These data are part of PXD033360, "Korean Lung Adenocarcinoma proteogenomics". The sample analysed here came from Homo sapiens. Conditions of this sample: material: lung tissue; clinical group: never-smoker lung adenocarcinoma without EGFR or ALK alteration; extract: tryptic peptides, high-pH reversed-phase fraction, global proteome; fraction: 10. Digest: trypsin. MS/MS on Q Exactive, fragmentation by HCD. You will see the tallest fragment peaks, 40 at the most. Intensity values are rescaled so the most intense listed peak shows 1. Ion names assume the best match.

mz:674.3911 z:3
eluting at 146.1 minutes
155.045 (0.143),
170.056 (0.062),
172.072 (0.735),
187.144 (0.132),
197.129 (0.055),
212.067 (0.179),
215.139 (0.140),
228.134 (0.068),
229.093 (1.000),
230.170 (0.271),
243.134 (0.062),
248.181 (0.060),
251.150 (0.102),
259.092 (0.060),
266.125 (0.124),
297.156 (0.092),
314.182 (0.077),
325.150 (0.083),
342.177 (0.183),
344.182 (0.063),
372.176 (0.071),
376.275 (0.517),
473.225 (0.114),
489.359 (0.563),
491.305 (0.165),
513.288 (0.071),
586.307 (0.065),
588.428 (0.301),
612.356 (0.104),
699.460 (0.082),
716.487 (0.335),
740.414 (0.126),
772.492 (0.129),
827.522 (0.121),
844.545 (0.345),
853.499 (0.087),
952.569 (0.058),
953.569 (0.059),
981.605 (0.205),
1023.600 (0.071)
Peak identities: y1+ +K(tmt) 376.275; y2+ +L 489.359; y3+ +V 588.428; y4+ +Q 716.487; y5+ +Q 844.545; y6+ +H 981.605; y6++ 491.305; b2+ +NG 172.072; b3+ +G 229.093; b4+ +L 342.177; y4-NH3+ 699.460; y5-NH3+ 827.522; b2-NH3+ 155.045; b3-NH3+ 212.067; b4-NH3+ 325.150; a4+ 314.182; internal-IT-CO 187.144; internal-IT-H2O 197.129; internal-IT 215.139; internal-QV 228.134; internal-LE 243.134; internal-LH 251.150; internal-EE 259.092; internal-HQ 266.125; internal-TLE 344.182; internal-LEE 372.176; internal-TLEE 473.225; tag ion 230.170
Call: NGGLITLEELHQQVLK(tmt) (near certain, 99%)
Mods: a TMT 6/10/11-plex tag on K16; Molecular formula: C87[13C]4H154N23[15N]O27; Monoisotopic mass: 2020.1520 Da; Error: -0.3 ppm; Intensity explained: 86%; Cleavages seen: 9 of 15; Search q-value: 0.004; Protein: Vacuolar-sorting protein SNF8 (SNF8, Q96H20); Position in protein: 115-130; Organism: Homo sapiens